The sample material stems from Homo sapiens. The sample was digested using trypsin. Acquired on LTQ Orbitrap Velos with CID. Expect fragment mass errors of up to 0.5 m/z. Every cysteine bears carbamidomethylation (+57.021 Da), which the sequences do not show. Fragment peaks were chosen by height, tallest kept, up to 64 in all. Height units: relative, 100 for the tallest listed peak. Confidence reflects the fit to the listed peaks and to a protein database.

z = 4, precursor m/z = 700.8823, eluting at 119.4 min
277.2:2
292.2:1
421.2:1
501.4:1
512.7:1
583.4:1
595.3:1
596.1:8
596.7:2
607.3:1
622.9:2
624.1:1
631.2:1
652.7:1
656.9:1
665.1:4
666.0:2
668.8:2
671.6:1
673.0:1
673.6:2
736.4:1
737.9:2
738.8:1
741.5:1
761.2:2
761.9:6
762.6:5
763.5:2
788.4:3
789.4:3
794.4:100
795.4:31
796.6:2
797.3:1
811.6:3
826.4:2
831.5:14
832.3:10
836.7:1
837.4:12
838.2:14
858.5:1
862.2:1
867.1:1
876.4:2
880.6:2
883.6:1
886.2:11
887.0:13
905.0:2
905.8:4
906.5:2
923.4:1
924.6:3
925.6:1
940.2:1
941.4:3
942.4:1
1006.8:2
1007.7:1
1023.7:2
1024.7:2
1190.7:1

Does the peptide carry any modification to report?
Yes. The peptide carries the following: a SILAC label on K9, a SILAC label on K25 and a SILAC label on K26.

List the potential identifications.
SGFEPASLK[Label:2H(4)]EEVGEEAIVELVENGK[Label:2H(4)]K[Label:2H(4)]
Certainty: 99%
Other possibilities: none found

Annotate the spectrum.
y22³⁺ 794.4 | y23³⁺ 837.4 | y24³⁺ 886.2 | b8 789.4 | y8 924.6 | y15²⁺ 811.6 | y8 isotope 925.6

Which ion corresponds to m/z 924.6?
The ion y8 accounts for m/z 924.6: the last 8 residues (ELVENGKK), charge 1+.